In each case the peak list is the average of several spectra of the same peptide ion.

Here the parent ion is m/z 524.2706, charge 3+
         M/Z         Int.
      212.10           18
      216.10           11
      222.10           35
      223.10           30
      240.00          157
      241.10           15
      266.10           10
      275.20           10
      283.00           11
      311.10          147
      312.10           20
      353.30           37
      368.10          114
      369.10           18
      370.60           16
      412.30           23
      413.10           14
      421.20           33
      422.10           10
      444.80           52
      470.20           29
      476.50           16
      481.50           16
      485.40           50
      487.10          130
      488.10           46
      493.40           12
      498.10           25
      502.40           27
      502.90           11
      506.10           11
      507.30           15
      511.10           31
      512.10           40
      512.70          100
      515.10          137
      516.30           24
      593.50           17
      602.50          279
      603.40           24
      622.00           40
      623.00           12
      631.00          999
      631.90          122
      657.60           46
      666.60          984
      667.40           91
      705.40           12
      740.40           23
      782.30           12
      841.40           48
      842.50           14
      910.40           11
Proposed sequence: Q(pyro)QAGFSQTSQIHKK - 99%
Mods: cyclisation to pyroglutamate on Q1
Molecular formula: C68H107N21O22
Calculated mass: 1569.7900 Da
Share of listed intensity explained: 75%
Bonds covered: 7 of 13
Order taken from the database: Q1-Q2, S9-K14
Interpreted peaks: 740.40 = y6 | 841.40 = y7 | 421.20 = y7++ | 485.40 = y8++ | 602.50 = y10++ | 631.00 = y11++ | 666.60 = y12++ | 240.00 = b2 | 311.10 = b3 | 368.10 = b4 | 515.10 = b5 | 222.10 = b2-H2O | 498.10 = b5-NH3 | 487.10 = a5 or y13+++ | 369.10 = b4 iso1 | 842.50 = y7 iso1

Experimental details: The sample is from Escherichia coli. Tandem mass spectra were obtained by CID. The fragment scans are low resolution (about ±0.5 m/z).